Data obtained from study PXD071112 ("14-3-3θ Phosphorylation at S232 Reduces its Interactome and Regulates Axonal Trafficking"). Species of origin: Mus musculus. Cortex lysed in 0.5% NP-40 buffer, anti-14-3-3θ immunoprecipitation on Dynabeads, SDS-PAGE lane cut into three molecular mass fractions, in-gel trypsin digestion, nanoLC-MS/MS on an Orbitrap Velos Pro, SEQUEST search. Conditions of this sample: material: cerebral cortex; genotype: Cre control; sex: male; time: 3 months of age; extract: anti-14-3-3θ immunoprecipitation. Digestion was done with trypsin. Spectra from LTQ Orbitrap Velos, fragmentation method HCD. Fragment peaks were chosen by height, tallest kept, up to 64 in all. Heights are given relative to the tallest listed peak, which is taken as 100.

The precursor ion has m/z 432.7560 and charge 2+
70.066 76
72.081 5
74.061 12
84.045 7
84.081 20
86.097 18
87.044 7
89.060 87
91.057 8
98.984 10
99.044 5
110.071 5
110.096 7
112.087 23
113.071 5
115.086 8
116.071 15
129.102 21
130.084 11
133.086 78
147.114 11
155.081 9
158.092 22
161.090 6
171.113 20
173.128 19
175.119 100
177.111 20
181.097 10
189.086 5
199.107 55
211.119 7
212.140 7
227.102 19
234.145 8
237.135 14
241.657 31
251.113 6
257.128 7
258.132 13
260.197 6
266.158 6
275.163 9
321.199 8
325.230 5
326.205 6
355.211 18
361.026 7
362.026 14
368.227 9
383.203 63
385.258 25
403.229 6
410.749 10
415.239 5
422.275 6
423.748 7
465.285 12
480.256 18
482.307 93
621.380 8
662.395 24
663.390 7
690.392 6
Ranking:
#1 PERPPIR (prob. 75%)
Fragment annotation:
y1 175.119
y3 385.258
y4 482.307
y4^2+ 241.657
b2 227.102
b3 383.203
b4 480.256
b6 690.392
y1-17 158.092
y3-17 368.227
y4-17 465.285
y5-17 621.380
a2 199.107
a3 355.211
a6 662.395
prec-18^2+ 423.748
imm. P 70.066
imm. E-18 84.045
imm. L/I 86.097
imm. R-17 112.087